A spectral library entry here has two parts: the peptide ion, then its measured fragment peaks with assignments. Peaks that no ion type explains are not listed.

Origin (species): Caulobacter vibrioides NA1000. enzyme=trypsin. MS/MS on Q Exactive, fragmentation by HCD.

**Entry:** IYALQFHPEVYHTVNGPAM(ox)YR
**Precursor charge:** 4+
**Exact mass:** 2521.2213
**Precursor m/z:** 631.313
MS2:
185.129 13 internal AL, 207.113 9 internal YA-CO, 235.106 12 internal YA, 242.150 8 internal LQ, 249.160 100 a2, 277.155 34 b2,
285.134 11 internal FH, 313.187 18 internal ALQ, 348.192 12 b3, 413.194 7 internal QFH, 626.294 7 internal PEVYH, 646.329 13 y6-CH4SO,
710.330 25 y6, 712.347 7 y12²⁺, 725.691 9 y18³⁺, 749.366 24 y19³⁺, 760.375 47 y7-CH4SO, 793.392 24 y14-CH4SO²⁺,
803.722 11 y20³⁺, 804.055 18 y20³⁺ 13C, 816.388 17 y14-H2O²⁺, 816.886 19 y14-NH3²⁺, 824.373 51 y7, 825.385 65 y14²⁺,
859.443 20 y8-CH4SO, 884.916 8 y15-H2O²⁺, 885.417 12 y15-NH3²⁺, 893.921 12 y15²⁺, 923.443 29 y8, 960.492 16 y9-CH4SO,
967.456 12 y16²⁺, 1024.489 26 y9
$$$$
P(correct): 0.99

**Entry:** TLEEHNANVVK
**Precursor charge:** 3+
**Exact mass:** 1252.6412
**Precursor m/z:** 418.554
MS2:
102.055 20 imm E, 110.071 60 imm H, 129.102 87 y1-H2O, 130.086 50 y1-NH3, 147.113 64 y1, 173.128 10 y3²⁺,
187.144 100 a2, 215.139 14 b2, 246.181 12 y2, 391.217 9 y7²⁺, 511.254 16 y9-H2O²⁺, 520.262 14 y9²⁺,
576.801 4 y10²⁺, 577.302 4 y10²⁺ 13C, 644.371 10 y6
$$$$
P(correct): 0.99